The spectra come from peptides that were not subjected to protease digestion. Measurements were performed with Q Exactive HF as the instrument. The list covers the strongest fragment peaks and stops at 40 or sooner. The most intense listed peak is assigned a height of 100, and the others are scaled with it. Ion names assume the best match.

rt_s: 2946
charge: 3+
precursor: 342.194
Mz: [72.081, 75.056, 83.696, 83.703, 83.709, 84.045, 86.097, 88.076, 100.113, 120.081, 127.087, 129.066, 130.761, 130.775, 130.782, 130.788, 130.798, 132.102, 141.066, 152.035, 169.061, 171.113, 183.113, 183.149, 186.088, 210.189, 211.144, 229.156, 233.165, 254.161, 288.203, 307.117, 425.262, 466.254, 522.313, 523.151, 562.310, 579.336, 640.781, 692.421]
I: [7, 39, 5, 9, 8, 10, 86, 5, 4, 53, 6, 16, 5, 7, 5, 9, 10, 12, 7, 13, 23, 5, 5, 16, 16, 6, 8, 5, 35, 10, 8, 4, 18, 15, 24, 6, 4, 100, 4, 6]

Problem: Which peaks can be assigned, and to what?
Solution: 132.102 is y1 +I, 288.203 is y2 +R, 425.262 is y3 +H, 522.313 is y4 +P, 579.336 is y5 +G, 692.421 is y6 +I, 186.088 is b2 +GQ, 562.310 is y5-NH3, 169.061 is b2-NH3, 171.113 is internal IG, 84.045 is immonium Q-NH3, 86.097 is immonium L/I, 120.081 is immonium F

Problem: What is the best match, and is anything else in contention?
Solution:
1. GQFIGPHRI	high